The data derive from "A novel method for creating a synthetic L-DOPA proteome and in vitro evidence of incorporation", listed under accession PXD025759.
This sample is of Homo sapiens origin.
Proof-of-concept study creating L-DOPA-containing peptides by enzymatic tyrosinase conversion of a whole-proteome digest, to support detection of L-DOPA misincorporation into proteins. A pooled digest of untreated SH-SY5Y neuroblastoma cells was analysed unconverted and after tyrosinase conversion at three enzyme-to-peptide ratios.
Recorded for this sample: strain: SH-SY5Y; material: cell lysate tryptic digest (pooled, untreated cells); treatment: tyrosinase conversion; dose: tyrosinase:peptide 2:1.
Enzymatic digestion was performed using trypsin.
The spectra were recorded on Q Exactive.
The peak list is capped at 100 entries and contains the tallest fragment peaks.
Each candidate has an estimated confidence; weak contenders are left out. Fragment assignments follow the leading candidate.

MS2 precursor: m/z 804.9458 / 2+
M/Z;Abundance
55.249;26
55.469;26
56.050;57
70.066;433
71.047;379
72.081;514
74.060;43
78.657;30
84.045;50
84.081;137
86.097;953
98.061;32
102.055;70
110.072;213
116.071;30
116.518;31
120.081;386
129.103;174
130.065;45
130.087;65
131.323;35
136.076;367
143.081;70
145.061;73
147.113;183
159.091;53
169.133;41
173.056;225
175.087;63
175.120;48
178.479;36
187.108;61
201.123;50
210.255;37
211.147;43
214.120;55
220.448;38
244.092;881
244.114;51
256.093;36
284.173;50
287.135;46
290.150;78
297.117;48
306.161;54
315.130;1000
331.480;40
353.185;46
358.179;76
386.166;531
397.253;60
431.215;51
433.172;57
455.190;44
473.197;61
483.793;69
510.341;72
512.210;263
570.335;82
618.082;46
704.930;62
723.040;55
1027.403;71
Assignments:
ion	m/z
y1	147.113
y2	284.173
y3	397.253
y4	510.341
y8^2+	483.793
b1	173.056
b2	244.092
b3	315.130
b4	386.166
b5	473.197
y1-H2O	129.103
y1-NH3	130.087
b3-H2O	297.117
b5-H2O	455.190
b6-H2O	512.210
a1	145.061
a3	287.135
int(AA)	143.081
int(AAA)	214.120
int(PLM[Oxidation])	358.179
int(PLM[Oxidation]VI)	570.335
imm P	70.066
imm V	72.081
imm E-H2O	84.045
imm K-NH3	84.081
imm L/I	86.097
imm E	102.055
imm H	110.072
Peptide candidates:
1. [Carbamyl]-EAAASGLPLM[Oxidation]VIIHK | 90%
Modifications: carbamylation on the N-terminus and oxidation on M10; Chemical formula: C71H121N19O21S; Theoretical neutral mass: 1607.8705 Da; Error: +4.1 ppm; Matched intensity: 71%; Backbone bonds with an ion: 10 of 14; Source protein: Thioredoxin domain-containing protein 12 (TXNDC12, O95881); Residues: 49-63; Species: Homo sapiens; Measured neutral mass: 1607.877 Da